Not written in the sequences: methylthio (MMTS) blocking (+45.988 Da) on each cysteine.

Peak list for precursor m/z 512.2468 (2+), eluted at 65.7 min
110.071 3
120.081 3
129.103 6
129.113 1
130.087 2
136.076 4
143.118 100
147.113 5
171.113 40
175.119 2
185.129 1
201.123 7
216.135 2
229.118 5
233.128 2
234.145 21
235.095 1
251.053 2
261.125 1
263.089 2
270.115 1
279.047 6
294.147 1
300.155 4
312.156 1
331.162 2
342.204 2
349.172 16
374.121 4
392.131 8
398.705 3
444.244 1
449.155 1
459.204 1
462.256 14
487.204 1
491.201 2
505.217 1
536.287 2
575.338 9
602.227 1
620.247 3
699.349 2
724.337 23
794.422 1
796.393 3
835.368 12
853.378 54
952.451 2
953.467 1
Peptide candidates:
1. AVECLLDSK (very strong)
Elemental formula: C42H74N10O15S2 | Theoretical neutral mass: 1022.4777 Da | Mass error: +1.4 ppm | Share of listed intensity explained: 90% | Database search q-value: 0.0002 | Source protein: Translocation protein SEC62 (Sec62, Q7TP42) | Residues: 259-267 | Protein's organism: Rattus norvegicus | Precursor neutral mass: 1022.479 Da | Residues the ladder does not order: none
Explained peaks:
y1-H2O 129.103
y1-NH3 130.087
a2 143.118
y1 147.113
b2 171.113
VE-CO internal 201.123
y2-H2O 216.135
VE internal 229.118
y2 234.145
CL-CO internal 235.095
EC-CO internal 251.053
CL internal 263.089
EC internal 279.047
b3 300.155
y3-H2O 331.162
LLD internal 342.204
y3 349.172
ECL-H2O internal 374.121
ECL internal 392.131
y4-H2O 444.244
b4 449.155
y4 462.256
VECL internal 491.201
ECLL internal 505.217
y5 575.338
y6 724.337
y7-H2O 835.368
y7 853.378
y8 952.451

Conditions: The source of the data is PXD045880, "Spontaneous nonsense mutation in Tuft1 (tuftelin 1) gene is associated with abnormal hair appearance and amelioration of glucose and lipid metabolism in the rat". The origin of the sample is Rattus norvegicus. Digestion was done with trypsin. Spectra were recorded on Orbitrap Exploris 480 using HCD fragmentation.